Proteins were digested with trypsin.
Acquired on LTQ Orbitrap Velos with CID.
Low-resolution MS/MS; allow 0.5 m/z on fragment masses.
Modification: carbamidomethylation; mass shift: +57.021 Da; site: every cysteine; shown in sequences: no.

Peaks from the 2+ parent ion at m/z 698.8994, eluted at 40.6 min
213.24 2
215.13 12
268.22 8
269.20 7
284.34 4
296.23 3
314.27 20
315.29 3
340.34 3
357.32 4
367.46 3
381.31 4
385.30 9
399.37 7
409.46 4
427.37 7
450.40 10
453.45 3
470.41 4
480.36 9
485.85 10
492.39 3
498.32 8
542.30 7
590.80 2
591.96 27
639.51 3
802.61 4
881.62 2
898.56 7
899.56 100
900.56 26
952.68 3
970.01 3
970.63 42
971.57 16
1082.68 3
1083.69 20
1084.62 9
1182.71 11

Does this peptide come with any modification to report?
Modified: yes (a heavy SILAC label on K12).

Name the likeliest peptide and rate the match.
TLVIAPYFTTHK(+6.02) 99%

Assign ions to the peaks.
  215.13 b2
  296.23 b3-H2O
  314.27 b3
  399.37 a4
  409.46 b4-H2O
  427.37 b4
  450.40 y7²⁺
  470.41 a5
  480.36 b5-H2O
  485.85 y8²⁺
  492.39 y4
  498.32 b5
  542.30 y9²⁺
  591.96 y10²⁺
  639.51 y5
  802.61 y6
  881.62 y7-H2O
  899.56 y7
  900.56 y7+i
  952.68 y8-H2O
  970.63 y8
  971.57 y8+i
  1083.69 y9
  1084.62 y9+i
  1182.71 y10

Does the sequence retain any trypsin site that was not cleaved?
Missed sites: 0.

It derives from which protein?
Homocysteine/cysteine synthase (MET17, P06106), residues 387 to 398.